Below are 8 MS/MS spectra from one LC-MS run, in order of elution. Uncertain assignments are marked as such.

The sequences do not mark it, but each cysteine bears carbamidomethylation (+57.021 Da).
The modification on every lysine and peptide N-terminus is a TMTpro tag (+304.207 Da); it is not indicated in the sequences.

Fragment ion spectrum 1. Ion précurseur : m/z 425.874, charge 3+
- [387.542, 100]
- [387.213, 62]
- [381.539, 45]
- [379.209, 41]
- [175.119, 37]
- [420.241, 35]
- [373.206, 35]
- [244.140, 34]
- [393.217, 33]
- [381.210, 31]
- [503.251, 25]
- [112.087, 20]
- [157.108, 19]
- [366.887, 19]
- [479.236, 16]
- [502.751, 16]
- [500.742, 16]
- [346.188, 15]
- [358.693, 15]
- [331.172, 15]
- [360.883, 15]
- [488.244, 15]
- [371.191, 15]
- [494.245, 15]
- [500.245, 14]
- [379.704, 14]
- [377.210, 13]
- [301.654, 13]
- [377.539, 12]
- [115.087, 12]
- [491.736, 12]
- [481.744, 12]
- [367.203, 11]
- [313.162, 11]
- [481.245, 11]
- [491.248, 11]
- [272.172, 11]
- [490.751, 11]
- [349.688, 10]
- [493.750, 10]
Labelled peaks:
y1+: 175.119
b1+: 420.241
b3++: 346.188
y1-H2O+: 157.108
y2-H3PO4+: 244.140
y3-H3PO4+: 331.172
y5-H3PO4++: 301.654
y6-H3PO4++: 379.704
precursor-H3PO4+++: 393.217
immonium R-NH3: 112.087
Candidates, best first:
* DRDRSS[Phospho]R, 0.55
* DRDRS[Phospho]SR, 0.40
Protein match: Putative RNA-binding protein Luc7-like 2 (Luc7l2, Q7TNC4)
Protein's organism: Mus musculus

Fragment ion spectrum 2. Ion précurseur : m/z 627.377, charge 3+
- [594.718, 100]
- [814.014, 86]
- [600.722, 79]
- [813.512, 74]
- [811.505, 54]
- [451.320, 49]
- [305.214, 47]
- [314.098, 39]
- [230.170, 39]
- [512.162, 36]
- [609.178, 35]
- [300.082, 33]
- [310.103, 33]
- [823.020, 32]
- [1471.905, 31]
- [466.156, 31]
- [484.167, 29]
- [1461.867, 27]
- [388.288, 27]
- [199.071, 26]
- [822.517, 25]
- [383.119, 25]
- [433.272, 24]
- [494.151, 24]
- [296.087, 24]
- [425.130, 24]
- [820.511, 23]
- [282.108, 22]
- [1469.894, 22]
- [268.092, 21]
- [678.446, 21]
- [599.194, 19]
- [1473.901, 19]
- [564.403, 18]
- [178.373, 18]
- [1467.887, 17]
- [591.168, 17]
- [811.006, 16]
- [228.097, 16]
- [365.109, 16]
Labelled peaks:
y1+: 451.320
y2+: 564.403
y3+: 678.446
b1+: 433.272
precursor-H3PO4+++: 594.718
whole tag: 305.214
Candidates, best first:
* QGS[Phospho]KLNLK, 0.99
Chemical formula: C62[13C]21H146N15[15N]6O24P
Protein match: Capping protein inhibiting regulator of actin like (Cracdl, E9Q3M9)
Protein's organism: Mus musculus
Order not shown by the fragments: G2-L5

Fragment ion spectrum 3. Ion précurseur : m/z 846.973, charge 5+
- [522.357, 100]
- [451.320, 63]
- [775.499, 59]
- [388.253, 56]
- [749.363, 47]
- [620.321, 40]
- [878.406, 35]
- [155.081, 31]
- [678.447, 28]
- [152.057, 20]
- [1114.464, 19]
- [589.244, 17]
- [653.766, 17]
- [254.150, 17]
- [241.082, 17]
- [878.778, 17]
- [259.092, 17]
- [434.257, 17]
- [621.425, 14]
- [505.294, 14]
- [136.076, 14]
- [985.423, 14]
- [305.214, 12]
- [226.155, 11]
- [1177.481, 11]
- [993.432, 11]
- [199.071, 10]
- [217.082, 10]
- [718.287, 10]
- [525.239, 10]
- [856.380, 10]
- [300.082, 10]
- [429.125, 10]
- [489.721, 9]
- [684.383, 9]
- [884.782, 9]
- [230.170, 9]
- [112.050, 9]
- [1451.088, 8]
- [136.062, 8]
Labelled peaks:
y1+: 451.320
y2+: 522.357
y3+: 621.425
y4+: 678.447
y5+: 775.499
y5++: 388.253
b1+: 434.257
b2+: 505.294
b3+: 620.321
b4+: 749.363
b5+: 878.406
b6+: 993.432
internal-PG: 155.081
internal-SE-H2O: 199.071
internal-SE: 217.082
internal-EE-H2O: 241.082
internal-PGV: 254.150
internal-EE: 259.092
immonium Y: 136.076
whole tag: 305.214
Candidates, best first:
* EADEEDS[Phospho]DEETSYPERSEQEEELESEPGVAK, 0.75
* EADEEDSDEETSYPERSEQEEELES[Phospho]EPGVAK, 0.10
* something unlisted, 0.15
Protein match: Mitochondrial transcription rescue factor 1 (Mtres1, Q9CQF4)
Protein's organism: Mus musculus

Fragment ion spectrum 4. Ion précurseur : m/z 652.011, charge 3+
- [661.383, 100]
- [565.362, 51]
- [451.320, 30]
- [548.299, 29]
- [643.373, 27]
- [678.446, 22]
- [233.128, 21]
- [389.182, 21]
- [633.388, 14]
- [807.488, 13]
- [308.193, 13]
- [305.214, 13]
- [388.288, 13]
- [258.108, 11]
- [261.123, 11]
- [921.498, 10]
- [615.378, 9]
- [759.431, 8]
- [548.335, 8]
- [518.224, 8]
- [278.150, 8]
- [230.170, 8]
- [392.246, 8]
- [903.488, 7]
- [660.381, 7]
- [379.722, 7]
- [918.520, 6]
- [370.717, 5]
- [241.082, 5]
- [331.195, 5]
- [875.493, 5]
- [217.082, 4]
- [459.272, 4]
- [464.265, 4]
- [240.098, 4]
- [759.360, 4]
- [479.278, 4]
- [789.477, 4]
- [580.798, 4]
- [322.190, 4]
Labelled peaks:
y1+: 451.320
y2+: 565.362
y3+: 678.446
y4+: 807.488
b1+: 392.246
b2+: 479.278
b4+: 759.360
y2-NH3+: 548.335
y4-H2O+: 789.477
y5-NH3+: 918.520
y5-H2O++: 459.272
b3-H3PO4+: 548.299
b4-H3PO4+: 661.383
b6-H3PO4+: 921.498
internal-PY-CO: 233.128
internal-QE-H2O: 240.098
internal-QE: 258.108
internal-PY: 261.123
internal-PYQ: 389.182
internal-PYQE: 518.224
whole tag: 305.214
Candidates, best first:
* SSS[Phospho]LPYQELNK, 0.80
* SS[Phospho]SLPYQELNK, 0.15
Protein match: Immunoglobulin superfamily member 5 (Igsf5, Q7TSN7)
Protein's organism: Mus musculus

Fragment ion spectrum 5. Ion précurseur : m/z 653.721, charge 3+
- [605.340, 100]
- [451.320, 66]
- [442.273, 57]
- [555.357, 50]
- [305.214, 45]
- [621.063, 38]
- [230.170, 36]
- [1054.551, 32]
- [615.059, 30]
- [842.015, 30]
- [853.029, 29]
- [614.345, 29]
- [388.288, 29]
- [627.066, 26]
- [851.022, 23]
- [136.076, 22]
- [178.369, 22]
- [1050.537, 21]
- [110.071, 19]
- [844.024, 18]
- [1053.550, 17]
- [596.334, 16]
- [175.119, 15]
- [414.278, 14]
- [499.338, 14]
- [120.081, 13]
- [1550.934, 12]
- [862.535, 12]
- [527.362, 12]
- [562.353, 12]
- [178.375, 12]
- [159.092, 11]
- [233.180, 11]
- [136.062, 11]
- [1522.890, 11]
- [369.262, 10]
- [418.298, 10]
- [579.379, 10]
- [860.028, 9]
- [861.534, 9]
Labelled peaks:
y1+: 451.320
b1++: 369.262
b3++: 499.338
precursor-H3PO4+++: 621.063
immonium F: 120.081
whole tag: 305.214
Candidates, best first:
* KLFS[Phospho]SSGLK, 0.30
* KLFSSS[Phospho]GLK, 0.30
* KLFSS[Phospho]SGLK, 0.25
Protein match: A-kinase anchor protein 12 (Akap12, Q9WTQ5)
Protein's organism: Mus musculus

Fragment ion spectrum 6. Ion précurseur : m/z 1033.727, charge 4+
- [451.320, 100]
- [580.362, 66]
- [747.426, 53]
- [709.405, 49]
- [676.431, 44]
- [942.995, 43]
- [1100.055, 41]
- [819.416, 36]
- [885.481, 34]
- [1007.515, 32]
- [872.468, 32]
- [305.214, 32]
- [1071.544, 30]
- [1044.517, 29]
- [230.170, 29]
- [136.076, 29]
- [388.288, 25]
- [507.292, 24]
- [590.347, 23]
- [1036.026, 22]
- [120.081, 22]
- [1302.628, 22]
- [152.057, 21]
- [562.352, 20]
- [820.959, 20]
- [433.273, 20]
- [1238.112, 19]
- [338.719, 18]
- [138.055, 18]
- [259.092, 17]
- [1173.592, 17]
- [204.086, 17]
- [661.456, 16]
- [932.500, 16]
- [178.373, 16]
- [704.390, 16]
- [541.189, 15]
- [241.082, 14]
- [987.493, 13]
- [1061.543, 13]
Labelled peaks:
y1+: 451.320
y2+: 580.362
y3+: 709.405
y4+: 872.468
y5+: 987.493
y6+: 1044.517
b1+: 433.273
b4+: 704.390
b5+: 819.416
b6+: 932.500
b7+: 1061.543
b8++: 747.426
b9++: 820.959
b10++: 885.481
b11++: 942.995
b12++: 1007.515
b13++: 1036.026
b14++: 1071.544
b15++: 1100.055
b16++: 1173.592
b17++: 1238.112
b18++: 1302.628
y2-H2O+: 562.352
internal-EE-H2O: 241.082
internal-EE: 259.092
immonium F: 120.081
immonium Y: 136.076
whole tag: 305.214
Candidates, best first:
* QGVDDIEKFEDEGAGFEESS[Phospho]ETGDYEEK, 0.40
* QGVDDIEKFEDEGAGFEES[Phospho]SETGDYEEK, 0.40
* QGVDDIEKFEDEGAGFEESSET[Phospho]GDYEEK, 0.20
Protein match: Microtubule-associated protein 1B (Map1b, P14873)
Protein's organism: Mus musculus

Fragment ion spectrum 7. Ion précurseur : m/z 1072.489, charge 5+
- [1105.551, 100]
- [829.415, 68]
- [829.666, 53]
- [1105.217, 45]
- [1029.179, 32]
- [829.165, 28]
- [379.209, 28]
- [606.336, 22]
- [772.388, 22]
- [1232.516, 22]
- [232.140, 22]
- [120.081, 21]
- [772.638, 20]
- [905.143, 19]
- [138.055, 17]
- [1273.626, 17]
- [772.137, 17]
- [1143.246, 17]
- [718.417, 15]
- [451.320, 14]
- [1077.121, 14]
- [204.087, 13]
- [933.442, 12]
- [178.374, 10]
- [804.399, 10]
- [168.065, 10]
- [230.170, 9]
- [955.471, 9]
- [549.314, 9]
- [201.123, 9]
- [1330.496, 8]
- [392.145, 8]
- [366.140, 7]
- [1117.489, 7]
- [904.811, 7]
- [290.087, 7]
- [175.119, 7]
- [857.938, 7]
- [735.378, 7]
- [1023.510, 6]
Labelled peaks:
y1+: 175.119
y2+: 232.140
y3+: 379.209
y5+: 549.314
y6+: 606.336
y7+: 735.378
b10++: 1077.121
b10+++: 718.417
b15+++: 904.811
b18+++: 1029.179
b20+++: 1105.217
y8-H3PO4+: 804.399
y9-H3PO4+: 933.442
y12-H3PO4+: 1330.496
internal-FED: 392.145
immonium F: 120.081
b15+++ iso1: 905.143
b20+++ iso1: 1105.551
Candidates, best first:
* VEKEEEKRPDGEEEDEEDIDLFEDIDS[Phospho]DES[Phospho]EGGLFGR, 0.90
Chemical formula: C202[13C]21H346N48[15N]6O93P2
Protein match: U3 small nucleolar ribonucleoprotein protein MPP10 (Mphosph10, Q810V0)
Protein's organism: Mus musculus
Order not shown by the fragments: V1-D10, G11-D15, E16-D18, I19-D20, L21-S30, G33-L34

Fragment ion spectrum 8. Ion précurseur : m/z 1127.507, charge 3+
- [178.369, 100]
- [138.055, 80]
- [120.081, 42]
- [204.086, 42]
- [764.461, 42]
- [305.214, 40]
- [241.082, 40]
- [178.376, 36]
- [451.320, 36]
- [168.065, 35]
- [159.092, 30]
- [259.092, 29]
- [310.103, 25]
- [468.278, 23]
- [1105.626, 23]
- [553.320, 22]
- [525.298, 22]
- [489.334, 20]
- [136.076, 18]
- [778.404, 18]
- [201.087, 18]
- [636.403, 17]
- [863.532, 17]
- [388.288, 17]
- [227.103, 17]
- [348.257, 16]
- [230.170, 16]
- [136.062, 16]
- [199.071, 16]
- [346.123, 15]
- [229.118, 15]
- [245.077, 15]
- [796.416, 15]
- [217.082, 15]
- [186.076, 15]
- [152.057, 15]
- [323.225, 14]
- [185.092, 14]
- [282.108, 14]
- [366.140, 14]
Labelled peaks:
b2+: 489.334
b3+: 636.403
b4+: 764.461
b5+: 863.532
b7+: 1105.626
a1+: 348.257
immonium F: 120.081
immonium W: 159.092
whole tag: 305.214
Candidates, best first:
* ALFQVNQWLTWLETAEEEES[Phospho]EEEAD, 0.40
* ALFQVNQWLTWLET[Phospho]AEEEESEEEAD, 0.10
* ALFQVNQWLT[Phospho]WLETAEEEESEEEAD, 0.10
* something unlisted, 0.40

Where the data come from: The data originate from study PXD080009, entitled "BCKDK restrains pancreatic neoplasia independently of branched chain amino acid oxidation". Organism(s): Mus musculus. Digestion was done with trypsin. Peptides were fragmented with HCD and the spectra were recorded on Orbitrap Fusion Lumos.